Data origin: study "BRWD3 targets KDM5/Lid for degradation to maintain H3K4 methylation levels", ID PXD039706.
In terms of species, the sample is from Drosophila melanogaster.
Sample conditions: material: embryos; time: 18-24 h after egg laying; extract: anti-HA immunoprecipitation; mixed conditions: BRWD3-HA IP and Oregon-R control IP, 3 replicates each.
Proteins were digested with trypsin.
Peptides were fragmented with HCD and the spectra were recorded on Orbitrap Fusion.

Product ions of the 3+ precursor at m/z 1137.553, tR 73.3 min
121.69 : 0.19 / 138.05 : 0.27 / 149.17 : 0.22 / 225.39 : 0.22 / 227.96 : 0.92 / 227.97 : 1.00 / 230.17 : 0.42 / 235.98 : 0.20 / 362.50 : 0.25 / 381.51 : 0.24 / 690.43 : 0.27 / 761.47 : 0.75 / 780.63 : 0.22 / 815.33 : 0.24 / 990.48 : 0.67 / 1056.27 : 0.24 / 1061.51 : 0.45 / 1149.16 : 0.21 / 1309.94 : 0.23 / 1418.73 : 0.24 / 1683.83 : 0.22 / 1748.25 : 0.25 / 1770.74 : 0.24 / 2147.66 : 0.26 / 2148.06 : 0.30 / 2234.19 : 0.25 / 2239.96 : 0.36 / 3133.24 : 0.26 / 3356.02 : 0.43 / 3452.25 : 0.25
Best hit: (+229.16)-EFYSYAAPEEQYDEGASNQQIANSLK(+229.16)
Estimated probability: 60%
Matched peaks:
tag ion	230.17
y4	690.43
y5	761.47
b6	990.48
b7	1061.51